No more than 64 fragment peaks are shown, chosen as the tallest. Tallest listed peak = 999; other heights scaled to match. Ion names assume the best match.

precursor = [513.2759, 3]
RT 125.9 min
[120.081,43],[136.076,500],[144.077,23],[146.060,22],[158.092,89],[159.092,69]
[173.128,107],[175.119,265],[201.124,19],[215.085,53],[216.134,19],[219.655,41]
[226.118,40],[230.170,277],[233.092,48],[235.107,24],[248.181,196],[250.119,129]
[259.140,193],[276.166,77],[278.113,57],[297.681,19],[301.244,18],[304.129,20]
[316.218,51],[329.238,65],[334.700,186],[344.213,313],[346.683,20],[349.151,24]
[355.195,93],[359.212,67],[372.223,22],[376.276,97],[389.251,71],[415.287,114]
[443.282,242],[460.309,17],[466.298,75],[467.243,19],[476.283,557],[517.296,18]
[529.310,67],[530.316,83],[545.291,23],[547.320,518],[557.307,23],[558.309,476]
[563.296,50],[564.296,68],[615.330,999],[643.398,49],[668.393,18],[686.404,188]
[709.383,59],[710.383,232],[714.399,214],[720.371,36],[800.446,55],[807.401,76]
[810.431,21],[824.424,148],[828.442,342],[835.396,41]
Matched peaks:
m/z 175.119: y1 +R
m/z 276.166: y2 +T
m/z 389.251: y3 +I
m/z 476.283: y4 +S
m/z 547.320: y5 +A
m/z 710.383: y6 +Y
m/z 824.424: y7 +N
m/z 344.213: b1 +[+229.1629]-N
m/z 443.282: b2 +V
m/z 558.309: b3 +D
m/z 615.330: b4 +G
m/z 714.399: b5 +V
m/z 828.442: b6 +N
m/z 158.092: y1-NH3
m/z 259.140: y2-NH3
m/z 372.223: y3-NH3
m/z 529.310: y5-H2O
m/z 807.401: y7-NH3
m/z 810.431: b6-H2O
m/z 316.218: a1
m/z 415.287: a2
m/z 530.316: a3
m/z 686.404: a5
m/z 800.446: a6
m/z 173.128: int. SI-CO
m/z 201.124: int. SI
m/z 235.107: int. YA
m/z 250.119: int. NY-CO
m/z 278.113: int. NY
m/z 349.151: int. NYA
m/z 136.076: immonium Y
m/z 230.170: intact tag
Possible sequences:
  [+229.1629]-NVDGVNYASITR - 99%
Modified residues: a TMT 6/10/11-plex tag on the N-terminus
Elemental formula: C63[13C]4H109N18[15N]O22
Bond coverage: 11 of 11
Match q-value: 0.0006
Protein: Cathepsin Z (CTSZ, Q9UBR2)
Organism: Homo sapiens

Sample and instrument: Taxonomy: Homo sapiens. The sample: material: lung tissue; clinical group: never-smoker lung adenocarcinoma without EGFR or ALK alteration; extract: tryptic peptides, high-pH reversed-phase fraction, global proteome; fraction: 9. The peptides result from digestion with trypsin. Instrument: Q Exactive; fragmentation: HCD.